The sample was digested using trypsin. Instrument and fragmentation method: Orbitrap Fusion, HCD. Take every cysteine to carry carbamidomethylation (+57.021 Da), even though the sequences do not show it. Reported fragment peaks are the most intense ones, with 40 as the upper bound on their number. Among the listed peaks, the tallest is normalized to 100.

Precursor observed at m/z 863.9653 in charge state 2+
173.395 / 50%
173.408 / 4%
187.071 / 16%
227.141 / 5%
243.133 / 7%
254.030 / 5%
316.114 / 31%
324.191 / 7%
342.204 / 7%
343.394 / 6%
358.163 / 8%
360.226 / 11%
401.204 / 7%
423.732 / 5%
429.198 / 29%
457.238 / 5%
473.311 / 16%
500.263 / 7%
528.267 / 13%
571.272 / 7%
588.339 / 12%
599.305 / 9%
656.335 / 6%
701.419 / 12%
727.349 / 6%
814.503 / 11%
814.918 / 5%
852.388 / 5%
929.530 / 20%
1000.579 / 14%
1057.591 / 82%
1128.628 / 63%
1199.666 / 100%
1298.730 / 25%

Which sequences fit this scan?
ADELVAAGADILDIGGVK
Match probability: 99%

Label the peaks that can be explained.
y13+ = 1199.666, y11+ = 1057.591, y12+ = 1128.628, b3+ = 316.114, b4+ = 429.198, y14+ = 1298.730, y9+ = 929.530, y5+ = 473.311, b2+ = 187.071, y10+ = 1000.579, b5+ = 528.267, y7+ = 701.419, y6+ = 588.339, y4+ = 360.226, y8+ = 814.503, b6+ = 599.305, internal-DEL = 358.163, internal-ELV-H2O = 324.191, internal-ELV = 342.204, internal-EL = 243.133, a4+ = 401.204

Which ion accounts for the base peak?
Ion y13+ is the peak at m/z 1199.666: the last 13 residues (AAGADILDIGGVK), charge 1+.

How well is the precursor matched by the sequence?
The mass error is +0.7 ppm, as the calculated m/z is 863.9647.

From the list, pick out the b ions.
b2, b3, b4, b5 and b6.

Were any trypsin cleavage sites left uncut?
There are none.